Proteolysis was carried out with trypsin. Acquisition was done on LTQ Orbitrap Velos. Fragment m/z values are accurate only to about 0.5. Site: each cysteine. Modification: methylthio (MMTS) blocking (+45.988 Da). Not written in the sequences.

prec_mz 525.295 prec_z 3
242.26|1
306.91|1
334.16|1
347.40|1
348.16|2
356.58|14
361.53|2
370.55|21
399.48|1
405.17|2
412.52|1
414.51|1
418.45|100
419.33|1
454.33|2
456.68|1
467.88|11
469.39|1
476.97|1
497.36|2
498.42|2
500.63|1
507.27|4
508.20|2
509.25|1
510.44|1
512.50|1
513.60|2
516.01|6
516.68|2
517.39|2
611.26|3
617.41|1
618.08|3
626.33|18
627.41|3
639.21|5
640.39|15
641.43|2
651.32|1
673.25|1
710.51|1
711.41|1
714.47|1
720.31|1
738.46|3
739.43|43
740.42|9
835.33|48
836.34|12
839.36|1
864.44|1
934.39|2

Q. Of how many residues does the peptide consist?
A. Residues: 14.

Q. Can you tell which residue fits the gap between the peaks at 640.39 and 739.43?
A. A residue mass of 99.07, that of valine (V), matches the observed gap of 99.04.

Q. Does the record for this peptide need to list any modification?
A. No.

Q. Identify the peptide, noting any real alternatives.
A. IKDGLIVPVEITCK 99%

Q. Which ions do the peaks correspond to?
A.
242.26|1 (n/a)
306.91|1 (n/a)
334.16|1 (n/a)
347.40|1 (n/a)
348.16|2 (n/a)
356.58|14 (n/a)
361.53|2 (n/a)
370.55|21 (b(7) 2+)
399.48|1 (n/a)
405.17|2 (n/a)
412.52|1 (n/a)
414.51|1 (n/a)
418.45|100 (y(7) 2+)
419.33|1 (n/a)
454.33|2 (n/a)
456.68|1 (n/a)
467.88|11 (y(8) 2+)
469.39|1 (n/a)
476.97|1 (n/a)
497.36|2 (n/a)
498.42|2 (n/a)
500.63|1 (n/a)
507.27|4 (n/a)
508.20|2 (n/a)
509.25|1 (n/a)
510.44|1 (n/a)
512.50|1 (n/a)
513.60|2 (n/a)
516.01|6 (n/a)
516.68|2 (n/a)
517.39|2 (n/a)
611.26|3 (n/a)
617.41|1 (n/a)
618.08|3 (n/a)
626.33|18 (n/a)
627.41|3 (n/a)
639.21|5 (y(5))
640.39|15 (b(6))
641.43|2 (b(6) 13C)
651.32|1 (n/a)
673.25|1 (n/a)
710.51|1 (n/a)
711.41|1 (n/a)
714.47|1 (n/a)
720.31|1 (n/a)
738.46|3 (y(6))
739.43|43 (b(7))
740.42|9 (b(7) 13C)
835.33|48 (y(7))
836.34|12 (y(7) 13C)
839.36|1 (n/a)
864.44|1 (n/a)
934.39|2 (n/a)

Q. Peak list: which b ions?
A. b6 and b7.

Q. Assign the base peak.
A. The ion at m/z 418.45 is y(7) 2+, corresponding to the last 7 residues (PVEITCK), charge 2+.

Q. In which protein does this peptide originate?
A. UMP-CMP kinase (BEMITA_LOCUS673, A0A9P0G1F3), residues 77 to 90.

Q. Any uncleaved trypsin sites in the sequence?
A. 1 altogether: after K2.